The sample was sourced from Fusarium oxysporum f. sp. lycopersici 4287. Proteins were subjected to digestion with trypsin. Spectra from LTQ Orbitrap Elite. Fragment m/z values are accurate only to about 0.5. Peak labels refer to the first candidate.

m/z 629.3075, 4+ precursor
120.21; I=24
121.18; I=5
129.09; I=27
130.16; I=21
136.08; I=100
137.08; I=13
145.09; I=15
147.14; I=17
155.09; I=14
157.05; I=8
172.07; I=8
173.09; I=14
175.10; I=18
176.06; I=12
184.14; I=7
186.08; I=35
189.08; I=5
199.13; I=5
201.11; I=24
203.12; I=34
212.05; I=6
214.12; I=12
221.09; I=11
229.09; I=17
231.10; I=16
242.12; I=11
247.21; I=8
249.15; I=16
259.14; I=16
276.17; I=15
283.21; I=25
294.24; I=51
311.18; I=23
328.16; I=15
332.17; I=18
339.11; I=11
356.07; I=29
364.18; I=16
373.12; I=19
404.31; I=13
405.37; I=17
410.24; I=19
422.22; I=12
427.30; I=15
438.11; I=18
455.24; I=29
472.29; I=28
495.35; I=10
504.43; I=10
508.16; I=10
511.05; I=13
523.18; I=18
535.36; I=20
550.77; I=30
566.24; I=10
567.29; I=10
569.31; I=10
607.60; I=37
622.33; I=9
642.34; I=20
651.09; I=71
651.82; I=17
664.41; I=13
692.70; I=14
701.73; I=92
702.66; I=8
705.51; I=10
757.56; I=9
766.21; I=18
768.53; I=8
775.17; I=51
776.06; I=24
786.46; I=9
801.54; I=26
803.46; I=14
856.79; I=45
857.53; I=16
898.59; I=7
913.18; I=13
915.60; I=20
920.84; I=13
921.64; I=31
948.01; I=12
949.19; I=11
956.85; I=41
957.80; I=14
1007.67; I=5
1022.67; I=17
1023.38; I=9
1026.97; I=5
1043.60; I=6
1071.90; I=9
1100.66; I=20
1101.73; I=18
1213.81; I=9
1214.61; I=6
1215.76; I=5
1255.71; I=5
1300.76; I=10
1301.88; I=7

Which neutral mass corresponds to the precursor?
By the relation M = (m/z − 1.00728) × 4, M is 2513.201 Da.

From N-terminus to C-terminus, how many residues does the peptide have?
22 residues.

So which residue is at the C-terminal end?
Lysine, i.e. K.

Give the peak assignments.
y1 +K	147.14
y2 +F	294.24
y3 +Q	422.22
y4 +L	535.36
y5 +E	664.41
y6 +H	801.54
y7 +N	915.60
y8 +K	1043.60
y9 +G	1100.66
y9++	550.77
y10 +L	1213.81
y11 +S	1300.76
y11++	651.09
y12++ +T	701.73
y13++ +F	775.17
y14++ +Y	856.79
y16++ +AE	956.85
y18++ +VM	1071.90
b2 +SG	145.09
b3 +N	259.14
b4 +N	373.12
b5 +V	472.29
b8 +MAE	803.46
b16++	857.53
y3-H2O	404.31
y7-NH3	898.59
b3-NH3	242.12
b5-NH3	455.24
a3	231.10
y10++ or b11++	607.60
immonium F	120.21
immonium Y	136.08
y9 M+1	1101.73
y11 M+1	1301.88

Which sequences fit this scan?
SGNNVMAEYFTSLGKNHELQFK, probability 0.99

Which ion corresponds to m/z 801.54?
What appears at m/z 801.54 is y6, namely the last 6 residues (HELQFK), charge 1+.

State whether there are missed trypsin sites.
Missed cleavage count: 1; located after K15.

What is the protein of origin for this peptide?
Uncharacterized protein (FOXG_17014, A0A0J9WBF3), residues 176 to 197.

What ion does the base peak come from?
m/z 136.08 is assigned as immonium Y, that is, the immonium ion of tyrosine.